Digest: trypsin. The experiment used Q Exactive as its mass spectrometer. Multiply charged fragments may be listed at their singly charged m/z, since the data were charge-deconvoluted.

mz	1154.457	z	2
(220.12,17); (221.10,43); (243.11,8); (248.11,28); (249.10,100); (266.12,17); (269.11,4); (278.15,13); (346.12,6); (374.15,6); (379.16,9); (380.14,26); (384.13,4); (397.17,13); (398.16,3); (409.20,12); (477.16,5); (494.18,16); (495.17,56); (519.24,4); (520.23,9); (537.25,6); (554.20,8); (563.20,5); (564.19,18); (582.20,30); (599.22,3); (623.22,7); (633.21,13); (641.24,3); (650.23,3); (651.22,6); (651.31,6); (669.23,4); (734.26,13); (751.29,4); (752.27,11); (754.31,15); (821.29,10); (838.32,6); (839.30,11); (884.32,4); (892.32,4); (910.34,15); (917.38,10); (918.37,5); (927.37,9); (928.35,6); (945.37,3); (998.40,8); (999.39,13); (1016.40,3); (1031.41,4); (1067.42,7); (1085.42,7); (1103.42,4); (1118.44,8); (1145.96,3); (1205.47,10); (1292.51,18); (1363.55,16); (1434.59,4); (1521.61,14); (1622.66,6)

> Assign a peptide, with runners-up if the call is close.
QHMDSSTSAASSSNYCNQMMK - 99%

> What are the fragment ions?
- NQ internal, 243.11
- b2-H2O, 248.11
- b2-NH3, 249.10
- b2, 266.12
- HM internal, 269.11
- y2, 278.15
- CNQ internal, 346.12
- NQM internal, 374.15
- b3-H2O, 379.16
- b3-NH3, 380.14
- HMD internal, 384.13
- b3, 397.17
- y3, 409.20
- CNQM internal, 477.16
- b4-H2O, 494.18
- b4-NH3, 495.17
- y4-H2O, 519.24
- y4-NH3, 520.23
- y4, 537.25
- b5-NH3, 582.20
- b5, 599.22
- b6-NH3, 669.23
- y6, 754.31
- a9, 917.38
- b9-H2O, 927.37
- b9-NH3, 928.35
- b9, 945.37
- b10-H2O, 998.40
- b10-NH3, 999.39
- y8, 1031.41
- b11-H2O, 1085.42
- y9, 1118.44
- precursor-NH3²⁺, 1145.96
- y10, 1205.47
- y11, 1292.51
- y12, 1363.55
- y13, 1434.59
- y14, 1521.61
- y15, 1622.66

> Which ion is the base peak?
m/z: 249.10 | Ion: b2-NH3 | Description: the first 2 residues (QH), charge 1+ after loss of ammonia

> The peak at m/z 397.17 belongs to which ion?
At m/z 397.17: b3, corresponding to the first 3 residues (QHM), charge 1+.

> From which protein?
Ribonuclease pancreatic (RNASE1, P61823, Bos taurus), residues 37 to 57.

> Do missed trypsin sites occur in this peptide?
Count: 0.